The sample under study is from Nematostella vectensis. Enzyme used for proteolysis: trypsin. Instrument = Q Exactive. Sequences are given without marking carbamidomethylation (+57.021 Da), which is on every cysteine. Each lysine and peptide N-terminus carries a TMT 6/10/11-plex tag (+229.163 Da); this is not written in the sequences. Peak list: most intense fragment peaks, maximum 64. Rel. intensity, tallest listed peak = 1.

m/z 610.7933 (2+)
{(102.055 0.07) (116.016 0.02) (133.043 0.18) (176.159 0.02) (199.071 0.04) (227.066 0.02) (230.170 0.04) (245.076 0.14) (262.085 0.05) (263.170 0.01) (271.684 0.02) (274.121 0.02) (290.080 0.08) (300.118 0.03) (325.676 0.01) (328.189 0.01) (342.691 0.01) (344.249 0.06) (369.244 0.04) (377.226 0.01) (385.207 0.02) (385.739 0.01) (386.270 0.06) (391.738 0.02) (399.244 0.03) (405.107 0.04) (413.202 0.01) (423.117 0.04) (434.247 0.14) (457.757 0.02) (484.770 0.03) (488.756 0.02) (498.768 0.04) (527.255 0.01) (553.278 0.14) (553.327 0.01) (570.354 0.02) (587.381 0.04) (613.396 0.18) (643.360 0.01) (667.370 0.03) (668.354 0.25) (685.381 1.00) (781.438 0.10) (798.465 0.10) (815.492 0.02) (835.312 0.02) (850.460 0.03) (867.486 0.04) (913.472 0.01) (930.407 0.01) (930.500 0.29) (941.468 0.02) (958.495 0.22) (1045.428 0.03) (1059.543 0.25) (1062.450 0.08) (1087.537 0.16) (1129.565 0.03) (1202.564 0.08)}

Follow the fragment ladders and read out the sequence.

Precursor m/z = 610.7933, charge = 2+, neutral mass = 1219.572 Da.

The b series goes from the N-terminus, and its starting value is a proton (1.007):
b1 386.270: +385.263 = R with the terminal +229.16
b3 570.354: +184.084 = possibly P + S
b4 685.381: +115.027 = D
b5 798.465: +113.084 = L/I
b6 958.495: +160.030 = C(+57.02)
b7 1087.537: +129.042 = E
(MH+ - H2O) less the final b ion: 115.03 = D

Result: R[184.084]DLCED, incomplete where a mass is shown. Leu and Ile weigh the same, so both are written L.

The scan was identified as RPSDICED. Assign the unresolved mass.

184.084 = PS (calculated 184.085)
Total: 1219.571 Da calculated, 1219.572 Da from the precursor.

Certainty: 99%
Peak labels:
- immonium E, 102.055
- immonium C(cam), 133.043
- whole tag, 230.170
- y2-H2O, 245.076
- CE-CO internal, 262.085
- IC internal, 274.121
- CE internal, 290.080
- PSD internal, 300.118
- b1, 386.270
- y3-H2O, 405.107
- PSDI internal, 413.202
- y3, 423.117
- b3-NH3, 553.327
- b3, 570.354
- b4-H2O, 667.370
- b4-NH3, 668.354
- b4, 685.381
- b5-NH3, 781.438
- b5, 798.465
- y7, 835.312
- a6, 930.500
- b6-NH3, 941.468
- b6, 958.495
- a7, 1059.543
- b7, 1087.537